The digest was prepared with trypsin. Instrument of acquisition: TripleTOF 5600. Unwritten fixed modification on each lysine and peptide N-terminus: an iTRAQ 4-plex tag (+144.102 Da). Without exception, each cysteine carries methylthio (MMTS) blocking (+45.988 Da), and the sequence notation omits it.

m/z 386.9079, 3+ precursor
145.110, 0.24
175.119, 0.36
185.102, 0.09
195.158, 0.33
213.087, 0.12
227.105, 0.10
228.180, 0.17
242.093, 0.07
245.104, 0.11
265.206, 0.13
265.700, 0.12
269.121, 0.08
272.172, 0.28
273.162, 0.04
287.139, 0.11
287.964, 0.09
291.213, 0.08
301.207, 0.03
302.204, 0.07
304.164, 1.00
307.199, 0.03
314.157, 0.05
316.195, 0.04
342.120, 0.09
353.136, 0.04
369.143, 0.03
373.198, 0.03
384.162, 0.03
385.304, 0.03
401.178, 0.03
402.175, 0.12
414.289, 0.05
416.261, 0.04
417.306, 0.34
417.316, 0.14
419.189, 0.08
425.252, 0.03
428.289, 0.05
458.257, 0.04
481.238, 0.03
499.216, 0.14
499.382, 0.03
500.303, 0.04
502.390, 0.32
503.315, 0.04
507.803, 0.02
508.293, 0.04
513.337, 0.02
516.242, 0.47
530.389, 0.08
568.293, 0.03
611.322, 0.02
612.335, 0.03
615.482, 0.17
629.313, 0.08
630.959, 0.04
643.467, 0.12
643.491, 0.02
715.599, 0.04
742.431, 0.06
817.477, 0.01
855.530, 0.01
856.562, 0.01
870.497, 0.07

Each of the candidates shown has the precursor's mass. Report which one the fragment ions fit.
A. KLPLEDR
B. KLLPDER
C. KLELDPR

B - KLLPDER.

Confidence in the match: confident, 99%
Annotation: 145.110 = tag ion | 175.119 = y1 | 213.087 = int PD | 265.700 = b2++ | 287.139 = y2-NH3 | 304.164 = y2 | 401.178 = y3-H2O | 417.306 = b1 | 419.189 = y3 | 499.216 = y4-NH3 | 502.390 = a2 | 516.242 = y4 | 530.389 = b2 | 611.322 = y5-H2O | 615.482 = a3 | 629.313 = y5 | 643.467 = b3